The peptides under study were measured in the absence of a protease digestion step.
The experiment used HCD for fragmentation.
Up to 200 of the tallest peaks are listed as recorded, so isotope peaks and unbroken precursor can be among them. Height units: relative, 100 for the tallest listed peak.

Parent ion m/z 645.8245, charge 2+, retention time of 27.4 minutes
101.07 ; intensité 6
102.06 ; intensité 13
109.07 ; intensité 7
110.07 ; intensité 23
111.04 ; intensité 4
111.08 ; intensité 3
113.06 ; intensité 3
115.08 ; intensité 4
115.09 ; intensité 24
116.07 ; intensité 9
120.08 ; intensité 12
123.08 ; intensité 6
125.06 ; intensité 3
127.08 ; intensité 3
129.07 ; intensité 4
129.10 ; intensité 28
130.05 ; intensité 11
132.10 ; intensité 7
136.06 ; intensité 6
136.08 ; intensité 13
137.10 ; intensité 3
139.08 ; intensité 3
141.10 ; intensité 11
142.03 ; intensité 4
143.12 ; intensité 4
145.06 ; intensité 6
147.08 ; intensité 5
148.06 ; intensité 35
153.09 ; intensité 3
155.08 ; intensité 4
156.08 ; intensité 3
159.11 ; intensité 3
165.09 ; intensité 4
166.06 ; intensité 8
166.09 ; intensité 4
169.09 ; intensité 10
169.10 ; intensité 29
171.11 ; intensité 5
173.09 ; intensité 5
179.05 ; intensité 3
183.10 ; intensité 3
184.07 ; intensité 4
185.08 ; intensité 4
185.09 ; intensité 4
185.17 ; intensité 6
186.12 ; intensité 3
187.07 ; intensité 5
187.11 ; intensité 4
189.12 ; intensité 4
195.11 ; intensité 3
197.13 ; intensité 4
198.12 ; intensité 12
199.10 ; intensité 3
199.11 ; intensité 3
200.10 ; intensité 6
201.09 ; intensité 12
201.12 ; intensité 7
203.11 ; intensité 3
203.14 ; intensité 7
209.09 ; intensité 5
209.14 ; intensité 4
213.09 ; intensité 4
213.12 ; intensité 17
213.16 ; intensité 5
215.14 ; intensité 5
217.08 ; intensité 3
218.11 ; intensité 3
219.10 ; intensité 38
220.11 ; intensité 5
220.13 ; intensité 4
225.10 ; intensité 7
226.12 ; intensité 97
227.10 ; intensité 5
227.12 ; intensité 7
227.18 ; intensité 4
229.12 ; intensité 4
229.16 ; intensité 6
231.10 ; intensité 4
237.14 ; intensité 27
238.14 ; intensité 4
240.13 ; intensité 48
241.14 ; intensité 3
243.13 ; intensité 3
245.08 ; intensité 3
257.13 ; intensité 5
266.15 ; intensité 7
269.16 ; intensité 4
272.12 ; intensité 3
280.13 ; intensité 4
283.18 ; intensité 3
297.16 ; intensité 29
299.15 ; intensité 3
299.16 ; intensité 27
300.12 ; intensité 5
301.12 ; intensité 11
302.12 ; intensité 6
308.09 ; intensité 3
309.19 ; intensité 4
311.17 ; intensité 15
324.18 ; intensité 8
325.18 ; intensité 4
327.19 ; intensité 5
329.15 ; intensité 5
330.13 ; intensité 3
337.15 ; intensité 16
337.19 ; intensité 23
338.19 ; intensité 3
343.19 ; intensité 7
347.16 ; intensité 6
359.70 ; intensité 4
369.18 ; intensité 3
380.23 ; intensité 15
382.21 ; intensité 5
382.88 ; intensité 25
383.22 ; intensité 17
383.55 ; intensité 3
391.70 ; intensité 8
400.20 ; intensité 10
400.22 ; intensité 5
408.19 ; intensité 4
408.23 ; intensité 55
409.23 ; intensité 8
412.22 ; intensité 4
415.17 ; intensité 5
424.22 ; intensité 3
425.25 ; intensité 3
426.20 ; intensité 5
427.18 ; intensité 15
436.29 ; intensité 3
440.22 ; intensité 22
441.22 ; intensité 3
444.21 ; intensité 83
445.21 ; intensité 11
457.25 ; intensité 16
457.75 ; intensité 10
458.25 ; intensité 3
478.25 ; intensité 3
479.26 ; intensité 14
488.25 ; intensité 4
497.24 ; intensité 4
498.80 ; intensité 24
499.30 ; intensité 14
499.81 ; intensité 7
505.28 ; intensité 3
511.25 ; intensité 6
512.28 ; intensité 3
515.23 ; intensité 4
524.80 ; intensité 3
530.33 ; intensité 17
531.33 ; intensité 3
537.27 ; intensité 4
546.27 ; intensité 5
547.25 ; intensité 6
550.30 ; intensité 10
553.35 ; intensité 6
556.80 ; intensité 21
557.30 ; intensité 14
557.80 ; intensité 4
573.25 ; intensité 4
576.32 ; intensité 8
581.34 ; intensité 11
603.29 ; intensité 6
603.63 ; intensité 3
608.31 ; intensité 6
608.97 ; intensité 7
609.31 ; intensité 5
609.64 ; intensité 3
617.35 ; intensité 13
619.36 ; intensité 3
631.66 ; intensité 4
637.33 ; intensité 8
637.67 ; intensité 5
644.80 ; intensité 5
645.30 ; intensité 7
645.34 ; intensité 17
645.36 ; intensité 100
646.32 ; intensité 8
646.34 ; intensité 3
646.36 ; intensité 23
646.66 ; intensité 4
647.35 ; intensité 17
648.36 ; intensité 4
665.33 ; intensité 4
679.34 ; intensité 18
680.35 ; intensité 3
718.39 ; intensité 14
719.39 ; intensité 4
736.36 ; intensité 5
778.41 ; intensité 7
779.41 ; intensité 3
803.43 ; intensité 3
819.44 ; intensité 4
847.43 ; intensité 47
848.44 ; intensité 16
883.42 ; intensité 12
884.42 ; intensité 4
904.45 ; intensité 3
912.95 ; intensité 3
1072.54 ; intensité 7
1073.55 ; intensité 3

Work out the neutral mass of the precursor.
(m/z − 1.00728) × 2 = 1289.634 Da.

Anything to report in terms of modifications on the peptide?
None.

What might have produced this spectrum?
PAPAAPAAAEPQAE 0.99

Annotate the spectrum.
148.06 -> y1 +E | 219.10 -> y2 +A | 347.16 -> y3 +Q | 444.21 -> y4 +P | 573.25 -> y5 +E | 883.42 -> y9 | 169.10 -> b2 +PA | 266.15 -> b3 +P | 337.19 -> b4 +A | 408.23 -> b5 +A | 505.28 -> b6 +P | 576.32 -> b7 +A | 718.39 -> b9 +AA | 847.43 -> b10 +E | 1072.54 -> b12 +PQ | 130.05 -> y1-18 | 201.09 -> y2-18 | 329.15 -> y3-18 | 330.13 -> y3-17 | 426.20 -> y4-18 | 427.18 -> y4-17 | 141.10 -> a2 | 309.19 -> a4 | 380.23 -> a5 | 819.44 -> a10 | 240.13 -> int. APA | 272.12 -> int. AAE | 297.16 -> int. PQA | 311.17 -> int. APAA | 369.18 -> int. AAEP | 440.22 -> int. PAAAE | 479.26 -> int. PAAPAA | 537.27 -> int. PAAAEP | 101.07 -> imm(Q) | 102.06 -> imm(E) | 241.14 -> int. APA 13C | 338.19 -> b4 13C | 409.23 -> b5 13C | 441.22 -> int. PAAAE 13C | 445.21 -> y4 13C | 719.39 -> b9 13C | 848.44 -> b10 13C | 884.42 -> y9 13C | 1073.55 -> b12 13C

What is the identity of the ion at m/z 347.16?
The signal at m/z 347.16 is annotated y3: the last 3 residues (QAE), charge 1+.

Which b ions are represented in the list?
b2, b3, b4, b5, b6, b7, b9, b10 and b12.

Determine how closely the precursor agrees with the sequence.
Calculation gives m/z 645.8199, hence an error of +7.2 ppm.

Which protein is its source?
Brain acid soluble protein 1 (Basp1, Q91XV3), residues 197 to 210.